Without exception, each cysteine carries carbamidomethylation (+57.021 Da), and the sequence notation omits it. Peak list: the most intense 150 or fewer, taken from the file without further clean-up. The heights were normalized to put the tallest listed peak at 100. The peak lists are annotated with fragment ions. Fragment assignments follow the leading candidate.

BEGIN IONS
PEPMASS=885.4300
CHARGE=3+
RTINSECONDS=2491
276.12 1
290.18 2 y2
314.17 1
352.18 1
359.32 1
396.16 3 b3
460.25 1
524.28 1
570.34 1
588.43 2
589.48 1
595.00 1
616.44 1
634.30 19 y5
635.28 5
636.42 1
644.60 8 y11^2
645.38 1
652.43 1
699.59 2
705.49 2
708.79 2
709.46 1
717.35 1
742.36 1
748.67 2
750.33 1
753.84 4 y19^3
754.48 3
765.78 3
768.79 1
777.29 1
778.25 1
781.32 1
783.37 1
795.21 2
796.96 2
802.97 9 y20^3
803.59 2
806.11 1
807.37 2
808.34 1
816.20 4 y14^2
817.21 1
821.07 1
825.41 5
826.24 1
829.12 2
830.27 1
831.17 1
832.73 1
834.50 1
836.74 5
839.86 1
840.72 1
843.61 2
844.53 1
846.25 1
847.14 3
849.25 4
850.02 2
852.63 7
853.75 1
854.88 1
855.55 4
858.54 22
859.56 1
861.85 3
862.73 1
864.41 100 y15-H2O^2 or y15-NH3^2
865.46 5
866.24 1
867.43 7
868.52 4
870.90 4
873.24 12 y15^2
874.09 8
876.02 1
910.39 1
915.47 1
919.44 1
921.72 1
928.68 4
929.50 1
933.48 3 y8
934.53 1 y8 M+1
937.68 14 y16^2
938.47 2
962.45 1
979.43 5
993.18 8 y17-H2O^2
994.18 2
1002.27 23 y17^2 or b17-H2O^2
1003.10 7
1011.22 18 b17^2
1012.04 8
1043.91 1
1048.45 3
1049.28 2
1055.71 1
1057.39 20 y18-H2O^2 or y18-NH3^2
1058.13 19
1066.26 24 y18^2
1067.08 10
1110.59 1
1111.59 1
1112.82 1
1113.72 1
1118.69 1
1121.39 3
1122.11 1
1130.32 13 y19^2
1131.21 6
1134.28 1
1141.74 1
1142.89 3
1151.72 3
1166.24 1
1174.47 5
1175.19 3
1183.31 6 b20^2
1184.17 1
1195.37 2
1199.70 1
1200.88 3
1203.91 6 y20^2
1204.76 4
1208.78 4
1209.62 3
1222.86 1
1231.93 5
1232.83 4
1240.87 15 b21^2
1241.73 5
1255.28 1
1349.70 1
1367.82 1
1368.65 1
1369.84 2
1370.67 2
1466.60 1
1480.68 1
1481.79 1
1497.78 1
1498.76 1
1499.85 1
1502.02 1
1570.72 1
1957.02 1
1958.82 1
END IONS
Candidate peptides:
1) M(+15.99)TFKQEENTIEVVRPSDSKEDR [0.99]
Formula: C110H180N32O42S
Calculated mass: 2653.2654 Da
Precursor error: +1.1 ppm
Intensity explained: 50%
Cleavages seen: 11 of 21
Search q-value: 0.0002
Protein: Large ribosomal subunit protein uL6 (rplF, A6QJ77)
Measured neutral mass: 2653.268 Da

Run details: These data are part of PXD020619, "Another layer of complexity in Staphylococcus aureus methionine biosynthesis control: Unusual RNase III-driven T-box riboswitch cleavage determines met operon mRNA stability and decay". Material from Staphylococcus aureus subsp. aureus str. Newman was analysed. Experimental condition: strain: Newman; material: cells; medium: chemically defined medium without methionine; treatment: methionine addition after methionine deprivation; dose: 10 mM methionine; time: 60 min after methionine addition; method: Orbitrap Elite, label-free. Digestion of the proteins employed trypsin. Fragmentation method: CID. Fragment m/z values are accurate only to about 0.5.